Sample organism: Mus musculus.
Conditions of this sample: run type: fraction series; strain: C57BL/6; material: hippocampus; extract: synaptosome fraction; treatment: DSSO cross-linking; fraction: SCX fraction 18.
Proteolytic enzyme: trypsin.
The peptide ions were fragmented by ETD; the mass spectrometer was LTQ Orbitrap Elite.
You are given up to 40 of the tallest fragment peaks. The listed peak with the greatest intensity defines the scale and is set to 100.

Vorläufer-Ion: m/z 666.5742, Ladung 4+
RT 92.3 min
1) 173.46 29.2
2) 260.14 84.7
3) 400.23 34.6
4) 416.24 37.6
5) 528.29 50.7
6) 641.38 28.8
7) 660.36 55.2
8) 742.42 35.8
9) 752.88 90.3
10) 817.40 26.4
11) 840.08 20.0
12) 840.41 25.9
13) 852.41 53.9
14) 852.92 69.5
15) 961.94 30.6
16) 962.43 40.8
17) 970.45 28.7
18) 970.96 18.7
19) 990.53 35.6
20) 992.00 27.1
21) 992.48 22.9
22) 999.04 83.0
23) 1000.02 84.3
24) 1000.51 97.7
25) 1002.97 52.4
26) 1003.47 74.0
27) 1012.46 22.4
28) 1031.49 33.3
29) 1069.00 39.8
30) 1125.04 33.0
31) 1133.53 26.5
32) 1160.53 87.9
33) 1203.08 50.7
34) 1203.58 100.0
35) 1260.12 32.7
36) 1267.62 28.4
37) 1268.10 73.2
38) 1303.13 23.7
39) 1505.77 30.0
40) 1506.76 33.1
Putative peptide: ERPQLTEC(cam)EEPSIYSPAFPREK (confidence 0.99)
Modified residues: carbamidomethylation on C8 | Formula: C116H179N31O39S | Intensity explained: 58% | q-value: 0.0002 | Protein: Membrane-associated phosphatidylinositol transfer protein 1 (Pitpnm1, O35954) | Location: 881-902 | Observed mass: 2662.268 Da
Peak assignments: z2 = 260.14 | c3 = 400.23 | z3 = 416.24 | c4 = 528.29 | c5 = 641.38 | z5 = 660.36 | c6 = 742.42 | z13(2+) = 752.88 | z14(2+) = 817.40 | z21(3+) = 840.08 | z16(2+) = 961.94 | c17(2+) = 1002.97 | c17(2+) iso1 = 1003.47 | z17(2+) = 1012.46 | c8 = 1031.49 | z18(2+) = 1069.00 | c19(2+) = 1125.04 | c9 = 1160.53 | c20(2+) = 1203.08 | c20(2+) iso1 = 1203.58 | c21(2+) = 1267.62 | z13+H = 1505.77 | z13+H iso1 = 1506.76